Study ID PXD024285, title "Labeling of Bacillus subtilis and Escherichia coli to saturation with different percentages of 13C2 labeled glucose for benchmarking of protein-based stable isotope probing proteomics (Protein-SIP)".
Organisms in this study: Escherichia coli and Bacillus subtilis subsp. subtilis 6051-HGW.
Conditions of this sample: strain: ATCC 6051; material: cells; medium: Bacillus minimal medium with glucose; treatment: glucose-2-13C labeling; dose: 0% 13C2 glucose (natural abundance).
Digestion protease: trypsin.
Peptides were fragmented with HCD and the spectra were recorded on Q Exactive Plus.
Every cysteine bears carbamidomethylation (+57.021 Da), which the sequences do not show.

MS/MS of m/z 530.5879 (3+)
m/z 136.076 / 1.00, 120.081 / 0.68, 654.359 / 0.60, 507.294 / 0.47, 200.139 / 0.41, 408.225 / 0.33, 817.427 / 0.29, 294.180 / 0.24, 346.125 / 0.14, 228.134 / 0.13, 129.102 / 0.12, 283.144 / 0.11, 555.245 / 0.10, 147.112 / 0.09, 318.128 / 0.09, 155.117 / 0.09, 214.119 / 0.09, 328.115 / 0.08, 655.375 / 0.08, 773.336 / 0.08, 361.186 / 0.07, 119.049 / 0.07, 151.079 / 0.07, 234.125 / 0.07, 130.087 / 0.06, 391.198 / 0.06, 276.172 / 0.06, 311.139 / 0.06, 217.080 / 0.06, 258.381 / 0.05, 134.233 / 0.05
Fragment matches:
147.112,y1 +K
294.180,y2 +F
408.225,y3 +N
507.294,y4 +V
654.359,y5 +F
817.427,y6 +Y
228.134,b2 +NI
773.336,b7
129.102,y1-H2O
130.087,y1-NH3
276.172,y2-H2O
391.198,y3-NH3
555.245,b5-H2O
200.139,a2
214.119,int VN
283.144,int YF-CO
311.139,int YF
328.115,int DET-H2O
346.125,int DET
361.186,int FVN
120.081,imm. F
136.076,imm. Y
Putative peptide: NIDETAEYFVNFK
ID confidence: 99%
Modifications: none
Elemental formula: C73H104N16O24
Theoretical neutral mass: 1588.7409 Da
Error: +0.6 ppm
Explained intensity: 90%
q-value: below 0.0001
Protein: UPF0111 protein YkaA (ykaA, O34454)
Position in protein: 19-31
Organism: Bacillus subtilis
Order not fixed by the main ion series: N1-I2, D3-E7